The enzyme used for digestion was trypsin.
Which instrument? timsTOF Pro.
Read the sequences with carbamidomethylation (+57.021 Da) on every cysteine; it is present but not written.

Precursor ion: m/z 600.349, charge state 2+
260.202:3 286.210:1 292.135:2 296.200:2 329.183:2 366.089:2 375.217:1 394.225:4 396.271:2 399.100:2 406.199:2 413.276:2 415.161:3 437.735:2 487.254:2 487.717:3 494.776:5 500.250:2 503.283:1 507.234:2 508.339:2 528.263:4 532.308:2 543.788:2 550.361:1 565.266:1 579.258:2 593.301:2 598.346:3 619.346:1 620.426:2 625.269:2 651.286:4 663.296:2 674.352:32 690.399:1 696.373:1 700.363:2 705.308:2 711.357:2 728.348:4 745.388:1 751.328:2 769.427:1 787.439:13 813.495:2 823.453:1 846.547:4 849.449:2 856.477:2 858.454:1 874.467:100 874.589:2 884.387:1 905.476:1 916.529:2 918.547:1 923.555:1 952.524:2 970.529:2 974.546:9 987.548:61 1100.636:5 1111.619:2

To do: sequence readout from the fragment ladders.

Precursor neutral mass is 1198.683 Da (m/z 600.349, charge state 2+).

y series read C-terminus first; origin at water plus a proton (19.018):
y2 260.202: +241.184 = a gap consistent with K + L/I
y3 375.217: +115.015 = D
y4 503.283: +128.066 = Q
y6 674.352: +171.069 = a gap consistent with G + N
y7 787.439: +113.087 = L/I
y8 874.467: +87.028 = S
y9 987.548: +113.081 = L/I
y10 1100.636: +113.088 = L/I
The gap from the last y ion to the whole peptide (MH+) is 99.05, which corresponds to V

Putting the steps together: VLLSL[gap 171.069]QD[gap 241.184]. This is not a full sequence. L stands for leucine or isoleucine, which have the same mass.

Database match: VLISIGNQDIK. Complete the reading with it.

The gap of 171.069 is GN, calculated 171.064.
The gap of 241.184 is IK, calculated 241.179.
The whole peptide comes to 1198.692 Da, against 1198.683 measured.

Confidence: 90%
Fragment matches:
y2	260.202
y3	375.217
y4	503.283
y6	674.352
y7	787.439
y7²⁺	394.225
y8	874.467
y8²⁺	437.735
y9	987.548
y10	1100.636
b4	413.276
y7-H2O	769.427
y9-NH3	970.529
int GNQD	415.161